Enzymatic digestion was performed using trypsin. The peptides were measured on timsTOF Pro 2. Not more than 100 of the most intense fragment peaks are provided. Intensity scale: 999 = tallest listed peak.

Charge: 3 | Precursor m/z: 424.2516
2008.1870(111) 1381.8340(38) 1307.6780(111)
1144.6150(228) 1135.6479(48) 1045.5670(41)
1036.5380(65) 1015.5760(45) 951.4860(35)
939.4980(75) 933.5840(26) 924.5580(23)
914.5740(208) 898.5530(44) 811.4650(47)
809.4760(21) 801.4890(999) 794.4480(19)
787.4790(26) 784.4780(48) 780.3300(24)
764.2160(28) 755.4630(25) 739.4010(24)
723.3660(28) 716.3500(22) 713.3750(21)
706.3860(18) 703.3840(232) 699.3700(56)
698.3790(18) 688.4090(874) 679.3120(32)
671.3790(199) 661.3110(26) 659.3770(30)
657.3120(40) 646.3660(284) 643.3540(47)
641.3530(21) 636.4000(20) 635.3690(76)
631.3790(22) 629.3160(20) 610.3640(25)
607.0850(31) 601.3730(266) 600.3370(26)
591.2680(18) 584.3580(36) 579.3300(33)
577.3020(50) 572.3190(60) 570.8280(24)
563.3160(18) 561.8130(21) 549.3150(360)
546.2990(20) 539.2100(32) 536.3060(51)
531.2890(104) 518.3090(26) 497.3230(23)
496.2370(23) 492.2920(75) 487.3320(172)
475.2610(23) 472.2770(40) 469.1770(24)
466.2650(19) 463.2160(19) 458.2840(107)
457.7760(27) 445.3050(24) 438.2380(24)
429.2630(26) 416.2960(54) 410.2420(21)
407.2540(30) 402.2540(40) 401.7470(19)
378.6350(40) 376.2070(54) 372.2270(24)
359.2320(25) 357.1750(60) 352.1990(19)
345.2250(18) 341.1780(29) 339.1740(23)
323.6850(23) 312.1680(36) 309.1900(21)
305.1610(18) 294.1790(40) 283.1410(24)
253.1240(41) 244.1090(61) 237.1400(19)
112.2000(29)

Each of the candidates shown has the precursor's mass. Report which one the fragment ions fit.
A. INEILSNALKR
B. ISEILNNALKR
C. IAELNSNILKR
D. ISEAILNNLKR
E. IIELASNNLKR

Chosen: A (INEILSNALKR). Matched fragment ions of the b and y series: 8 for A, 4 for B, 2 for C, 2 for D and 2 for E.

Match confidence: confident, 99%
Fragment assignments: 416.30 = y3; 487.33 = y4; 601.37 = y5; 688.41 = y6; 801.49 = y7; 914.57 = y8; 579.33 = y10++; 357.18 = b3; 671.38 = y6-NH3